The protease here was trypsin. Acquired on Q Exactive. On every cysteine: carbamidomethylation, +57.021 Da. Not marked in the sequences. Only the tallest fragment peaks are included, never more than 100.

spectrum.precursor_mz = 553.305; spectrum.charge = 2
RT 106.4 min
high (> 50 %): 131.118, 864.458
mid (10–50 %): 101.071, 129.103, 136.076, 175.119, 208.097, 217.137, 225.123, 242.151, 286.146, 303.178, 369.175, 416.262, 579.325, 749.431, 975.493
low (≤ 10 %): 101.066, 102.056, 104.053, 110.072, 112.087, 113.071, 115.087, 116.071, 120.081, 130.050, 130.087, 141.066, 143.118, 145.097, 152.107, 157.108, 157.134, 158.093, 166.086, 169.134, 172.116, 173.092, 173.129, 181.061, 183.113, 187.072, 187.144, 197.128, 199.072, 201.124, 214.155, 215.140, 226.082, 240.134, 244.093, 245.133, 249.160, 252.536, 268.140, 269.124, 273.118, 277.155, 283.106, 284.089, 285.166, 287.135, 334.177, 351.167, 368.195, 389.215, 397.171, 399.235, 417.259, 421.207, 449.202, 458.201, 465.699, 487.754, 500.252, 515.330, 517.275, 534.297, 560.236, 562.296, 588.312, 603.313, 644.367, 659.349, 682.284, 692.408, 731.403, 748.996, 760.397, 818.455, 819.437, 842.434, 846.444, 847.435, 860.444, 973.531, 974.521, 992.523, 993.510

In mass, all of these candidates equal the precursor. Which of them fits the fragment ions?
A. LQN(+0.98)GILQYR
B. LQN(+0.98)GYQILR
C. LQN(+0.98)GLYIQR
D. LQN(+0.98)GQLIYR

Candidate C. Per candidate, the matched b and y ions number 7 for A, 6 for B, 9 for C and 6 for D.

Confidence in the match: 0.99
Interpreted peaks:
864.458: y7
749.431: y6
175.119: y1
579.325: y4
136.076: Y immonium
242.151: b2
416.262: y3
225.123: b2-NH3
975.493: y8-NH3
303.178: y2
101.071: Q immonium
847.435: y7-NH3
397.171: b4-NH3
992.523: y8
249.160: int LY-CO
692.408: y5
449.202: int N(+0.98)GLY
562.296: y4-NH3
158.093: y1-NH3
399.235: y3-NH3
112.087: R-NH3 immonium
277.155: int LY
214.155: a2
334.177: int GLY
157.108: y1-H2O
244.093: int QN(+0.98)
285.166: y2-H2O